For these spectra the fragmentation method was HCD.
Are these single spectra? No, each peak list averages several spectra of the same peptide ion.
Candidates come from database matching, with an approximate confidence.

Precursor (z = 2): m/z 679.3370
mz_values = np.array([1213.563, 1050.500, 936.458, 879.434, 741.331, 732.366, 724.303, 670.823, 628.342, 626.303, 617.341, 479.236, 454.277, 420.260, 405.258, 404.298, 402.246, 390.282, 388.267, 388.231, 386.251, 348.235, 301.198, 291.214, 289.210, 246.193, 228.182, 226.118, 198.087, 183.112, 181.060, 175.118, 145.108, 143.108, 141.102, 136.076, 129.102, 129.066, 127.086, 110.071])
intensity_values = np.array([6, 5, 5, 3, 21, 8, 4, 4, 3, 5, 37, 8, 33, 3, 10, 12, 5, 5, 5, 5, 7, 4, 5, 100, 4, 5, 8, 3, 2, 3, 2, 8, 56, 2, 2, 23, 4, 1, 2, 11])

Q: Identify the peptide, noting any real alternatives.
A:
* (itraq4)-YNGFDYYK(itraq4) (prob. 0.99)

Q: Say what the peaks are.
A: 136.08 -> Y immonium, 145.11 -> tag ion, 291.21 -> y1, 454.28 -> y2, 479.24 -> b3, 617.34 -> y3, 626.30 -> b4, 670.82 -> prec-NH3++, 724.30 -> b5-NH3, 732.37 -> y4, 741.33 -> b5, 879.43 -> y5, 936.46 -> y6, 1050.50 -> y7

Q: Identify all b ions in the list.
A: b3, b4 and b5.

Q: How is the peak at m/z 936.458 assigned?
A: The peak at m/z 936.458 is y6: the last 6 residues (GFDYYK), charge 1+.

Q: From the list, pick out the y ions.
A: y1, y2, y3, y4, y5, y6 and y7.